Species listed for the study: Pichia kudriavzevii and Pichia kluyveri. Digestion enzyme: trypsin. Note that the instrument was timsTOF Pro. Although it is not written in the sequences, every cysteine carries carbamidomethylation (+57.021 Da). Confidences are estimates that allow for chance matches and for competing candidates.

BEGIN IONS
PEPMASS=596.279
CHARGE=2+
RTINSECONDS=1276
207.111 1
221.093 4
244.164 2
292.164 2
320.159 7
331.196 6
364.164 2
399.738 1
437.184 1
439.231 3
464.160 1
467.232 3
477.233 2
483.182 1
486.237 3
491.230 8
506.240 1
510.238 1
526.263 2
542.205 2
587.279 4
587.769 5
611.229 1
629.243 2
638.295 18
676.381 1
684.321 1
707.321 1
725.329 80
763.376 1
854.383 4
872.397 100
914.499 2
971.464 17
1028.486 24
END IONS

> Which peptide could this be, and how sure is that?
YGVFSFCSPK
Conf.: 99%
Other candidates: none in contention

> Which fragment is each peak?
872.397: y7; 725.329: y6; 1028.486: y9; 638.295: y5; 971.464: y8; 491.230: y4; 320.159: b3; 331.196: y3; 587.769: prec-NH3 2+; 221.093: b2; 587.279: prec-H2O 2+; 854.383: y7-H2O; 439.231: a4; 486.237: y8 2+; 467.232: b4; 542.205: int. FSFC; 244.164: y2; 292.164: a3; 477.233: y8-H2O 2+; 707.321: y6-H2O; 506.240: y9-NH3 2+